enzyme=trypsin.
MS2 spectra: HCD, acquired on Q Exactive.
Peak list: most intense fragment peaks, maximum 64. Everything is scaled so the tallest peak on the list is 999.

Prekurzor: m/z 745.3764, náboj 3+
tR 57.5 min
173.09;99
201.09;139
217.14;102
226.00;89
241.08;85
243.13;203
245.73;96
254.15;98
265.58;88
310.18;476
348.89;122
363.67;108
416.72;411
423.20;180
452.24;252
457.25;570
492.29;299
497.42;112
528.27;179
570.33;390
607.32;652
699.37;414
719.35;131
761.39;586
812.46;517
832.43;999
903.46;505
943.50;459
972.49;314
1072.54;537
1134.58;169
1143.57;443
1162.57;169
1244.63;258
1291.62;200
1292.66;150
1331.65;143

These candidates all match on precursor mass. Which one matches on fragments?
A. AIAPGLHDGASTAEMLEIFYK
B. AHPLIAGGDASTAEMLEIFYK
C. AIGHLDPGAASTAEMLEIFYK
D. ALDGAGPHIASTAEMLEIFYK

Answer: C
Count of matched b and y ions: 16 for A, 16 for B, 19 for C and 17 for D.

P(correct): 99%
Marked peaks:
b9+: 832.43
b6+: 607.32
b8+: 761.39
y3+: 457.25
y8+: 1072.54
y6+: 812.46
b10+: 903.46
y2+: 310.18
y7+: 943.50
y9+: 1143.57
y5+: 699.37
b9++: 416.72
y4+: 570.33
b11-H2O+: 972.49
b5+: 492.29
y10+: 1244.63
b10++: 452.24
internal LE: 243.13
b14+: 1291.62
internal GHLD: 423.20
y8-NH3++: 528.27
a13+: 1134.58
b13+: 1162.57
y11+: 1331.65
internal AE: 201.09
internal TA: 173.09